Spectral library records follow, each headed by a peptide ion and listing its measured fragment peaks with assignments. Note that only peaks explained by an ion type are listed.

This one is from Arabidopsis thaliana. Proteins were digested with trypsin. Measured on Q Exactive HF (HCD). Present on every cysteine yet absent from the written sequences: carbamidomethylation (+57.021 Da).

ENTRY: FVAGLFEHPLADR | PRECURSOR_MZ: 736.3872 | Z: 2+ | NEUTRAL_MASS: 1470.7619
Product m/z, relative abundance, Ion
110.071, 10, immonium H
120.081, 65, immonium F
175.119, 33, y(1)
219.149, 100, a(2)
228.134, 6, internal VAG
242.150, 15, internal AGL
247.144, 53, b(2)
277.119, 5, internal FE
290.145, 10, y(2)
318.181, 14, b(3)
361.182, 5, y(3)
375.201, 23, b(4)
389.220, 15, internal AGLF
460.290, 25, a(5)
488.288, 12, b(5)
492.748, 18, y(8)++
549.296, 5, y(9)++
571.320, 88, y(5)
577.801, 30, y(10)++
613.319, 67, y(11)++
662.857, 6, y(12)++
708.379, 60, y(6)
837.422, 42, y(7)
901.461, 16, b(8)
984.491, 76, y(8)
1097.584, 12, y(9)
1154.607, 33, y(10)
1225.637, 69, y(11)
Chance of being right: 99%

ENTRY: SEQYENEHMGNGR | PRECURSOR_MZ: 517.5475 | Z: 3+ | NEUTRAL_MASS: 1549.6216
Product m/z, relative abundance, Ion
101.071, 22, immonium Q
102.056, 41, immonium E
110.072, 21, immonium H
136.075, 23, immonium Y
175.119, 14, y(1)
189.087, 100, a(2)
217.082, 61, b(2)
336.154, 19, y(6)++
403.207, 23, y(4)
457.700, 18, y(8)++
513.220, 15, y(9)-H2O++
522.217, 13, y(9)++
534.246, 58, y(5)
603.751, 46, y(10)++
658.774, 49, y(11)-H2O++
659.270, 72, y(11)-NH3++
671.302, 19, y(6)
1043.428, 13, y(9)
Chance of being right: 99%

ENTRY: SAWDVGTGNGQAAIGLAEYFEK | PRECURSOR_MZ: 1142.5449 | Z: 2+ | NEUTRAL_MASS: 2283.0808
Product m/z, relative abundance, Ion
136.076, 14, immonium Y
147.113, 17, y(1)
159.091, 68, immonium W
258.144, 21, y(2)-H2O
423.224, 37, y(3)
442.172, 13, b(4)-H2O
460.183, 100, b(4)
531.259, 14, a(5)
559.249, 21, b(5)
586.286, 43, y(4)
715.327, 24, y(5)
784.386, 20, y(15)++
786.361, 55, y(6)
870.384, 18, b(9)-H2O
871.388, 19, b(9)-H2O isotope
956.472, 99, y(8)
1069.565, 55, y(9)
1140.590, 39, y(10)
1211.619, 45, y(11)
1396.722, 35, y(13)
1567.785, 39, y(15)
1725.837, 65, y(17)
Chance of being right: 99%

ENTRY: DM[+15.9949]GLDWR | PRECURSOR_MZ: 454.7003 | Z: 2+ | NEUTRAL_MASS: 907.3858
Product m/z, relative abundance, Ion
159.091, 6, immonium W
175.118, 20, y(1)
199.071, 27, b(2)-CH4SO
263.067, 8, b(2)
320.090, 11, b(3)
361.198, 100, y(2)
476.224, 22, y(3)
589.309, 7, y(4)
646.332, 64, y(5)
Chance of being right: 99%

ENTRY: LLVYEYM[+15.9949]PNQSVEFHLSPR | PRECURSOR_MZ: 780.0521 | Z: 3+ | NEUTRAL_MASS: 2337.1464
Product m/z, relative abundance, Ion
120.081, 20, immonium F
136.075, 35, immonium Y
175.119, 17, y(1)
199.180, 73, a(2)
201.123, 7, internal LS
227.175, 100, b(2)
263.140, 13, internal VY
272.172, 7, y(2)
293.111, 18, internal YE
311.104, 9, internal YM[+15.9949]
326.243, 26, b(3)
359.204, 26, y(3)
456.175, 7, internal YEY
472.287, 17, y(4)
609.344, 16, y(5)
705.858, 49, y(12)++
756.414, 9, y(6)
885.461, 16, y(7)
974.961, 8, y(16)-CH4SO++
1006.955, 7, y(16)++
1071.553, 15, y(9)
1410.715, 27, y(12)
Chance of being right: 99%